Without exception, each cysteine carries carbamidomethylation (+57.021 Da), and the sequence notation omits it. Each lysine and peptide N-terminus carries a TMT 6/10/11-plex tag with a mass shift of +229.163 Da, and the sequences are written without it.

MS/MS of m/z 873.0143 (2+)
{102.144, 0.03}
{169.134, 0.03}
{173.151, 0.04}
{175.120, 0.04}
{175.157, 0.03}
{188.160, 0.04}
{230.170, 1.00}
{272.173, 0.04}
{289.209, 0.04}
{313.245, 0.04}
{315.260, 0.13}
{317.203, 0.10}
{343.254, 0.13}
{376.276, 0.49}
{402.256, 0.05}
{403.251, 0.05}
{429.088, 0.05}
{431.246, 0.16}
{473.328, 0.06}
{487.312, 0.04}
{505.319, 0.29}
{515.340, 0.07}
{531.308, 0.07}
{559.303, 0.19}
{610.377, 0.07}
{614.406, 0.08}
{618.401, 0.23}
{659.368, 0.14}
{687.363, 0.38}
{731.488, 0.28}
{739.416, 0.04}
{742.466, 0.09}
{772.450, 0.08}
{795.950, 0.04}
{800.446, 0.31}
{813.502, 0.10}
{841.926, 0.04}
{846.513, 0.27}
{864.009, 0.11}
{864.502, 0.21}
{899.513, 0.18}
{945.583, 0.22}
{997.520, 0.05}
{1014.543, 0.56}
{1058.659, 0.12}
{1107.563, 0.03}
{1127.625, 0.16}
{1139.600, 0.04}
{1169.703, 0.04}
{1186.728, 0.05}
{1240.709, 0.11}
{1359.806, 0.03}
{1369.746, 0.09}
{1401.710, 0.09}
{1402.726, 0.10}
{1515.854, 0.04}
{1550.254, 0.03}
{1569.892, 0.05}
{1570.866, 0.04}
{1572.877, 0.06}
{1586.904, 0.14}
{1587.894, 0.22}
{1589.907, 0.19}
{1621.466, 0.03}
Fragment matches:
m/z 376.28: y1 +K
m/z 505.32: y2 +E
m/z 618.40: y3 +I
m/z 731.49: y4 +I
m/z 846.51: y5 +D
m/z 945.58: y6 +V
m/z 1058.66: y7 +L
m/z 1186.73: y8 +Q
m/z 317.20: b1 +S
m/z 431.25: b2 +N
m/z 559.30: b3 +Q
m/z 687.36: b4 +Q
m/z 800.45: b5 +L
m/z 899.51: b6 +V
m/z 1014.54: b7 +D
m/z 1127.63: b8 +I
m/z 1240.71: b9 +I
m/z 1369.75: b10 +E
m/z 487.31: y2-18
m/z 1169.70: y8-17
m/z 997.52: b7-17
m/z 289.21: a1
m/z 403.25: a2
m/z 531.31: a3
m/z 659.37: a4
m/z 772.45: a5
m/z 864.01: prec-18^2+
m/z 864.50: prec-17^2+
m/z 230.17: whole tag
What it could be:
1. SNQQLVDIIEK (99%)
PTMs: only the fixed ones | Formula: C71[13C]8H135N17[15N]2O24 | Calculated monoisotopic mass: 1744.0136 Da | Mass error: +0.2 ppm | Intensity explained: 72% | Bond coverage: 10 of 10 | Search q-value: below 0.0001

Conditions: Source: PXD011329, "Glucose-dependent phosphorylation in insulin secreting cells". The sample derives from Rattus norvegicus. Proteins were subjected to digestion with trypsin. Instrument: LTQ Orbitrap Elite.